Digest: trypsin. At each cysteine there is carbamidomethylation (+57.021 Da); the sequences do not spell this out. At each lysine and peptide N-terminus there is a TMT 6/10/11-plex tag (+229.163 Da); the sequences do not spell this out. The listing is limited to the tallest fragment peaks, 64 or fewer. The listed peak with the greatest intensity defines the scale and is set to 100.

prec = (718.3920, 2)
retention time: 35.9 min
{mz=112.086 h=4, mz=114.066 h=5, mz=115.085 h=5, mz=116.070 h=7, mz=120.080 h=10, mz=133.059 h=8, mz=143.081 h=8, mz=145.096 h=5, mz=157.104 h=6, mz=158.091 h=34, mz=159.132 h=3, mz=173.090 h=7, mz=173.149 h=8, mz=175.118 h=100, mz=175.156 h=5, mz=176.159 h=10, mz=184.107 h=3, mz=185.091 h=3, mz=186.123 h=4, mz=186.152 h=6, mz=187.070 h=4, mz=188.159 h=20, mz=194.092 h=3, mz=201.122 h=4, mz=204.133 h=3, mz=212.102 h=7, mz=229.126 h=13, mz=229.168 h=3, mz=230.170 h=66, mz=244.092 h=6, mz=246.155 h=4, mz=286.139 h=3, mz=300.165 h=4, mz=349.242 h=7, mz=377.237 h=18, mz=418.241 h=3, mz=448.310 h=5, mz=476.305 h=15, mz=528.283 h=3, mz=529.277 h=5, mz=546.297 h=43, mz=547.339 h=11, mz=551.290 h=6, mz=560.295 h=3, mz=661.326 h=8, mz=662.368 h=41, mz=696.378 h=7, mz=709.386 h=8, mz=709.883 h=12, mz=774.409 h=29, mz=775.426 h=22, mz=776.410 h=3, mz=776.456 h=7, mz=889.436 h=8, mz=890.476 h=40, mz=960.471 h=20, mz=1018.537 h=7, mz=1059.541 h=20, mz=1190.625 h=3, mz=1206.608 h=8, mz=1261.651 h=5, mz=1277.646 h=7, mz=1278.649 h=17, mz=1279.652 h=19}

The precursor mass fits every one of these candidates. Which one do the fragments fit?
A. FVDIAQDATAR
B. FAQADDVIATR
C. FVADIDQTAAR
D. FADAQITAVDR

(C)
Matched b and y ions per candidate: 11 for A, 4 for B, 17 for C and 4 for D.

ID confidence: 0.99
Ion assignments:
  175.12 y1
  230.17 whole tag
  546.30 y5
  662.37 b4
  890.48 b6
  158.09 y1-NH3
  774.41 y7
  1059.54 y10
  960.47 y9
  377.24 b1
  476.31 b2
  229.13 y2-NH3
  709.88 p-NH3++
  547.34 b3
  120.08 immonium F
  889.44 y8
  661.33 y6
  143.08 int. AA
  709.39 p-H2O++
  173.09 int. TA
  1018.54 b7
  349.24 a1
  244.09 int. DQ
  115.09 int. AA-CO
  448.31 a2
  1261.65 b10
  529.28 y5-NH3
  145.10 int. TA-CO
  187.07 int. AD
  112.09 immonium R-NH3
  246.16 y2
  300.17 y3-NH3
  286.14 int. VAD
  1190.63 b9
  528.28 y5-H2O
  418.24 y4